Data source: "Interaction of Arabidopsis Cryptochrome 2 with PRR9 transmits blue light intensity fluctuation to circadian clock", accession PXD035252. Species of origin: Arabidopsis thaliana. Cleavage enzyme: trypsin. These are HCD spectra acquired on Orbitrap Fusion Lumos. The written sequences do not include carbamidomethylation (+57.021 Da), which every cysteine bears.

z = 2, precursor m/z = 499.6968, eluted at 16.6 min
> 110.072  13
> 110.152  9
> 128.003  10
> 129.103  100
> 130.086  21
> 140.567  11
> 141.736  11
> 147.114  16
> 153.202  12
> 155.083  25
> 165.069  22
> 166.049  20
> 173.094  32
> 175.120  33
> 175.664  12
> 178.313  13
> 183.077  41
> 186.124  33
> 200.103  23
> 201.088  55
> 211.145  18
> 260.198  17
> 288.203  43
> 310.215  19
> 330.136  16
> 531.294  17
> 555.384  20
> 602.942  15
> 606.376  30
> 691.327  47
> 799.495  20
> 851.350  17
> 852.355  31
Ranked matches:
- M[Oxidation]CCNELR (99%)
Mods: oxidation on M1 | Theoretical neutral mass: 997.3780 Da | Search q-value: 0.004 | Protein: 2S seed storage protein 5 (SESA5, Q9FH31) | Residues: 101-107 | Species: Arabidopsis thaliana | Residues the ladder does not order: N4-E5
Identified fragments:
  175.120 y1
  288.203 y2
  531.294 y4
  691.327 y5
  851.350 y6